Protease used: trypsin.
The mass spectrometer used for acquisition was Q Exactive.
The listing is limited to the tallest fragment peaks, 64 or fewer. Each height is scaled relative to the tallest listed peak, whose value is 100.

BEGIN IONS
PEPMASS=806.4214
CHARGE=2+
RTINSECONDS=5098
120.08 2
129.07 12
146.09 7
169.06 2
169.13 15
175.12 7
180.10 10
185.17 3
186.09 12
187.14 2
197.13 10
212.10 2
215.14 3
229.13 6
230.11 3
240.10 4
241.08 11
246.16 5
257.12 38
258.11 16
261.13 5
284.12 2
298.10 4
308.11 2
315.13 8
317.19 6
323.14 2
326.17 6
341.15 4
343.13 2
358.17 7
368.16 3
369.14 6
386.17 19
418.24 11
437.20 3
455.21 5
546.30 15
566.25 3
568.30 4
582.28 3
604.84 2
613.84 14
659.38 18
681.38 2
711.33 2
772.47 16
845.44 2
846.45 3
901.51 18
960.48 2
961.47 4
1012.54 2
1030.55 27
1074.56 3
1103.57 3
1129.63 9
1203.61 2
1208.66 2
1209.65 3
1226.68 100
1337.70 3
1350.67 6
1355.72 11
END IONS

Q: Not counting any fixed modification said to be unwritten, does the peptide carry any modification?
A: No modifications to list.

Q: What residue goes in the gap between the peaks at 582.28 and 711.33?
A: Peak-to-peak difference 129.05; matches glutamate (E), residue mass 129.04.

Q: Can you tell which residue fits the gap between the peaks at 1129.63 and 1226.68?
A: The gap amounts to 97.05; the matching residue is proline (P) at residue mass 97.05.

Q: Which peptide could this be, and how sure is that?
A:
#1 AGQEPVEELLQTAAR (99%)

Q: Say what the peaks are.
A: 129.07 b2, 169.13 internal PV-28, 175.12 y1, 186.09 internal GQ, 197.13 internal PV, 212.10 internal QT-18, 229.13 a3, 230.11 internal QT, 240.10 b3-17, 246.16 y2, 257.12 b3, 258.11 internal QE, 315.13 internal GQE, 317.19 y3, 326.17 internal EPV, 358.17 a4, 368.16 b4-18, 369.14 b4-17, 386.17 b4, 418.24 y4, 455.21 internal EPVE, 546.30 y5, 568.30 internal PVEEL, 582.28 b6, 604.84 y11-18(2+), 613.84 y11(2+), 659.38 y6, 681.38 internal PVEELL, 711.33 b7, 772.47 y7, 901.51 y8, 1012.54 y9-18, 1030.55 y9, 1129.63 y10, 1208.66 y11-18, 1209.65 y11-17, 1226.68 y11, 1337.70 y12-18, 1355.72 y12

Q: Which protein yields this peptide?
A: Beta-lactamase hydrolase-like protein phosphatase-like domain-containing protein (Pden_4024, A1B996), residues 122 to 136.

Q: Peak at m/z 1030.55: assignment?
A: The peak at m/z 1030.55 comes from y9, that is, the last 9 residues (EELLQTAAR), charge 1+.